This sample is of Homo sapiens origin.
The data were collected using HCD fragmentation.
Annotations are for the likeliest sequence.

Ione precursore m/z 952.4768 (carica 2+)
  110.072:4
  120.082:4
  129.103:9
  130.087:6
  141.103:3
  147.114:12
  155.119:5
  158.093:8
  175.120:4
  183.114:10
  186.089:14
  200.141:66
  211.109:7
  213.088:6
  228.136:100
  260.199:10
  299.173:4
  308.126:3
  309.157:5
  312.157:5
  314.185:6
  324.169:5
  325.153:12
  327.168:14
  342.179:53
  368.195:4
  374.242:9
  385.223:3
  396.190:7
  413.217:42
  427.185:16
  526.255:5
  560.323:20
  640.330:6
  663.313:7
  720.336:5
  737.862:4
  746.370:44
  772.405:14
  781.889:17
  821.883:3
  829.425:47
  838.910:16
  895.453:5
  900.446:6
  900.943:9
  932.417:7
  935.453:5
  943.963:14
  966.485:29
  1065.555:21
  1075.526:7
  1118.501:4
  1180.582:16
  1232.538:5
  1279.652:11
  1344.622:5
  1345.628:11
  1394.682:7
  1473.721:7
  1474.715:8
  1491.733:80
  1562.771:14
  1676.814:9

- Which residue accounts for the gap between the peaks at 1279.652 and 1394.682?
  Delta = 115.030; match: aspartate (D) (residue mass 115.027).

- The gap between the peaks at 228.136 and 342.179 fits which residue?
  The separation is 114.043, consistent with asparagine (N) at residue mass 114.043.

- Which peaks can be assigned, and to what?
  y1 +K at 147.114 | y2 +L at 260.199 | y3 +N at 374.242 | y4 +W at 560.323 | y6 +PD at 772.405 | y7 +G at 829.425 | y8 +H at 966.485 | y9 +V at 1065.555 | y10 +D at 1180.582 | y11 +V at 1279.652 | y11²⁺ at 640.330 | y12 +D at 1394.682 | y13 +P at 1491.733 | y13²⁺ at 746.370 | y14 +A at 1562.771 | y14²⁺ at 781.889 | y15 +N at 1676.814 | y15²⁺ at 838.910 | y16²⁺ +L at 895.453 | b2 +NL at 228.136 | b3 +N at 342.179 | b4 +A at 413.217 | b10 at 1075.526 | b13 +GPD at 1344.622 | y1-H2O at 129.103 | y1-NH3 at 130.087 | y13-H2O at 1473.721 | y13-NH3 at 1474.715 | y13-NH3²⁺ at 737.862 | b2-NH3 at 211.109 | b3-H2O at 324.169 | b3-NH3 at 325.153 | b4-NH3 at 396.190 | a2 at 200.141 | a3 at 314.185 | a4 at 385.223 | precursor-NH3²⁺ at 943.963 | int NA-CO at 158.093 | int NA at 186.089 | int PD at 213.088 | int LNA at 299.173 | int PDV at 312.157 | int PDVD at 427.185 | int PDVDV at 526.255 | int PDVDVH at 663.313 | imm. H at 110.072

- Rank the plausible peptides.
  NLNAPDVDVHGPDWNLK 0.99